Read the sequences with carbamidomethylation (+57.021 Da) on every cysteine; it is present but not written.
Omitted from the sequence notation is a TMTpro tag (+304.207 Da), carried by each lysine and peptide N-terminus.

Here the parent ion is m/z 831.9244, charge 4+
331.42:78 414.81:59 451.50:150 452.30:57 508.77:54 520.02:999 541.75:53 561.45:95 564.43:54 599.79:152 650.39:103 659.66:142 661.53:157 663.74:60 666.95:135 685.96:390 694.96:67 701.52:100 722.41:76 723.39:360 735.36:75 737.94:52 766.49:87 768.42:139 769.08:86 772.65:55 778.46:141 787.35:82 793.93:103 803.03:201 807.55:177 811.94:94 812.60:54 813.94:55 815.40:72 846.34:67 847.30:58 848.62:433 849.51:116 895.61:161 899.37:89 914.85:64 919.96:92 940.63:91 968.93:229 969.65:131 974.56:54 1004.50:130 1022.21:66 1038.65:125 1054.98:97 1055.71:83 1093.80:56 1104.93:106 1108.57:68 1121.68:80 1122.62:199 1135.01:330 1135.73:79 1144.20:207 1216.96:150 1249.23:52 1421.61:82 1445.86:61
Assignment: SDVEIPATVTAFSFEDDSAPLS(ph)PLK, confident
Modifications: phosphorylation on S22
Formula: C134[13C]14H233N28[15N]4O51P
Calculated monoisotopic mass: 3323.6711 Da
Precursor error: -0.8 ppm
Intensity explained: 58%
Taxon: Mus musculus
Measured neutral mass: 3323.668 Da
Order taken from the database: S1-E4, P6-T8, E15-S18, P20-L21
Fragment ions:
m/z 451.50: y1+
m/z 564.43: y2+
m/z 661.53: y3+
m/z 331.42: y3++
m/z 414.81: y4++
m/z 1038.65: y6+
m/z 520.02: y6++
m/z 778.46: y11++
m/z 895.61: y13++
m/z 968.93: y14++
m/z 1004.50: y15++
m/z 1054.98: y16++
m/z 1104.93: y17++
m/z 735.36: b4+
m/z 848.62: b5+
m/z 1216.96: b9+
m/z 659.66: b10++
m/z 768.42: b12++
m/z 811.94: b13++
m/z 1108.57: b18++
m/z 1144.20: b19++
m/z 1249.23: b21++
m/z 940.63: y6-H3PO4+
m/z 1135.01: b19-H2O++
m/z 803.03: y12-H3PO4++ or b13-H2O++
m/z 807.55: precursor-H3PO4++++
m/z 452.30: y1+ isotope
m/z 849.51: b5+ isotope

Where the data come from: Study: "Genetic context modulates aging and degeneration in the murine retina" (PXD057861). Taxonomy: Mus musculus. Proteomics part of a multi-omics study of retinal aging across nine genetically diverse mouse strains (C57BL/6J, 129S1/SvImJ, NZO/HlLtJ, WSB/EiJ, CAST/EiJ, PWK/PhJ, NOD/ShiLtJ, A/J, BALB/cJ) at 4, 12 and 18+ months in both sexes. Retinal samples were randomized into TMTpro 16-plex multiplexes with a pooled carrier channel, so each run mixes strains and ages. Sample details: material: retina; mixed conditions: nine mouse strains at 4, 12 and 18 months, both sexes, plus pooled carrier channel. The protease used was trypsin. Peptides were fragmented with CID and the spectra were recorded on Orbitrap Eclipse. Fragment tolerance: 0.5 m/z.